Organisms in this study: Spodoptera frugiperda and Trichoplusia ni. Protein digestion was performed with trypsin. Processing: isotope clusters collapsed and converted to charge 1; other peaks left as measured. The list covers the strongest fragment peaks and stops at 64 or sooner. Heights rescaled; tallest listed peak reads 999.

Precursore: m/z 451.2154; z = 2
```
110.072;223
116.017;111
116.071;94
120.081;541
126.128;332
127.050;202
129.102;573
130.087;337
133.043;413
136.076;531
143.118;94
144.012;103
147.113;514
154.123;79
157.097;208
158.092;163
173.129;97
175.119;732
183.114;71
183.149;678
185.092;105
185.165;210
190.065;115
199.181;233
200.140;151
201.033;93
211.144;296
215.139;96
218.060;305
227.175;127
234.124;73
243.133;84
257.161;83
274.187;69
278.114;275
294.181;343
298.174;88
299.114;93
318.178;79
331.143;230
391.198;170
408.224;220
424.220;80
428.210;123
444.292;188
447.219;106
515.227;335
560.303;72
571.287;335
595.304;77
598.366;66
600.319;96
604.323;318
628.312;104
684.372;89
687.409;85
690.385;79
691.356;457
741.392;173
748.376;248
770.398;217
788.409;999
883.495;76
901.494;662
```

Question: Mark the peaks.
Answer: 147.113 = y1 | 294.181 = y2 | 408.224 = y3 | 571.287 = y4 | 684.372 = y5 | 741.392 = y6 | 218.060 = b2 | 331.143 = b3 | 129.102 = y1-H2O | 130.087 = y1-NH3 | 391.198 = y3-NH3 | 133.043 = a1 | 190.065 = a2 | 120.081 = imm. F | 136.076 = imm. Y

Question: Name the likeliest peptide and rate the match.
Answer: C(cam)GLYNFK
Confidence in the match: very strong, 99%

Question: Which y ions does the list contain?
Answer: y1, y2, y3, y4, y5 and y6.

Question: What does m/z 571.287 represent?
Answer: mz=571.287; ion=y4; description=the last 4 residues (YNFK), charge 1+

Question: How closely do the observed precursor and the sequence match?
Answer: The error is -0.1 ppm relative to the theoretical m/z of 451.2155.